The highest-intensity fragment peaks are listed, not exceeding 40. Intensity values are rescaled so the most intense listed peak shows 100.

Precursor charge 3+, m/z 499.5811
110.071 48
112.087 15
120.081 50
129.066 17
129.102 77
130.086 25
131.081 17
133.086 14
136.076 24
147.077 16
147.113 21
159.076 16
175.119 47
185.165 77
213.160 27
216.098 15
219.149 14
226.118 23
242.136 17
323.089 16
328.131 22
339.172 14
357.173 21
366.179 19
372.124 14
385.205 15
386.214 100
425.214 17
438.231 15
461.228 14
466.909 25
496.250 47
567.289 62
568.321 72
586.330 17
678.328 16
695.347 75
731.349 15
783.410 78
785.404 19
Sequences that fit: {"RTQPM[+15.9949]TAQAASYR": "99%"}
Mods: oxidation on M5 | Chemical formula: C61H101N21O21S | Protein: RNA-binding protein 14 (RBM14, Q96PK6) | Position in protein: 262-274 | Protein's organism: Homo sapiens | Residues the ladder does not order: R1-Q3, M5-T6, S11-Y12
Fragment matches:
112.09	immonium R-NH3
136.08	immonium Y
175.12	y1
242.14	b4(2+)
339.17	y6-H2O(2+)
357.17	b6-H2O(2+)
366.18	b6(2+)
386.21	b3
425.21	y3
496.25	y4
567.29	y5
695.35	y6
731.35	b6

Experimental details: The sample comes from Homo sapiens. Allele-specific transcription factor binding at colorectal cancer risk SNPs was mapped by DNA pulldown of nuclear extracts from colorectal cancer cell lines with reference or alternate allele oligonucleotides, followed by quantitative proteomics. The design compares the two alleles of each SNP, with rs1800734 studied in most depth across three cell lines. Conditions of this sample: strain: SNU175. Fragmentation technique: HCD.